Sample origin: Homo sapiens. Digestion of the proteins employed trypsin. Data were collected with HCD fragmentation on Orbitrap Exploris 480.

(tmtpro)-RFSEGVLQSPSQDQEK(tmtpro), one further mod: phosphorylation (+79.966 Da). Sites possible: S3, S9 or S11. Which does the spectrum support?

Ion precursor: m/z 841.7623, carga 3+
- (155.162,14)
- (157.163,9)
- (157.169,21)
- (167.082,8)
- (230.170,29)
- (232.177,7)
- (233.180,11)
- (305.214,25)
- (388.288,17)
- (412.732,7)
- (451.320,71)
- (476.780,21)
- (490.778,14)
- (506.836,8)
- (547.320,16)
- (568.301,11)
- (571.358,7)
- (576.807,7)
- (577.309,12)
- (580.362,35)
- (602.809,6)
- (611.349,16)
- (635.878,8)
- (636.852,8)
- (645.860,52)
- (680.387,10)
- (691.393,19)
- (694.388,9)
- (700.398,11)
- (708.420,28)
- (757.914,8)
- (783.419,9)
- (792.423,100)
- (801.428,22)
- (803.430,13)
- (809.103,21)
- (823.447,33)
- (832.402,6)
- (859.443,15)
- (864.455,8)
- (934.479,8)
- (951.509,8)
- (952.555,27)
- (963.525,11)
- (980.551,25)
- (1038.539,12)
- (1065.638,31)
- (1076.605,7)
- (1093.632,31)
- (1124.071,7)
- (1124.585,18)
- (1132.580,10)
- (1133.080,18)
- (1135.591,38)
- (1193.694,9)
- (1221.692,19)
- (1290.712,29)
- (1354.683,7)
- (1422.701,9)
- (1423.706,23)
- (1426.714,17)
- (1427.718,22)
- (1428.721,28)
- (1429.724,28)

The peptide is (tmtpro)-RFSEGVLQS(ph)PSQDQEK(tmtpro), with the modification on S9. S9 fits y7^2 at 568.301, y6 at 1038.539 and y7 at 1135.591; the alternative, S11, fails to. b6 at 980.551, b7 at 1093.632 and b8 at 1221.692 can be explained by S9 but not by S3.

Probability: 99%
Peak labels:
* 451.320 = y1
* 580.362 = y2
* 708.420 = y3
* 823.447 = y4
* 951.509 = y5
* 1038.539 = y6
* 1135.591 = y7
* 568.301 = y7^2
* 412.732 = b4^2
* 980.551 = b6
* 490.778 = b6^2
* 1093.632 = b7
* 547.320 = b7^2
* 1221.692 = b8
* 611.349 = b8^2
* 691.393 = y3-NH3
* 934.479 = y5-NH3
* 602.809 = y8-H3PO4^2
* 801.428 = y12-H3PO4^2
* 864.455 = b5-NH3
* 963.525 = b6-NH3
* 1076.605 = b7-NH3
* 1290.712 = b9-H3PO4
* 645.860 = b9-H3PO4^2
* 694.388 = b10-H3PO4^2
* 859.443 = b13-H3PO4^2
* 952.555 = a6
* 1065.638 = a7
* 1193.694 = a8
* 809.103 = precursor-H3PO4^3
* 305.214 = intact tag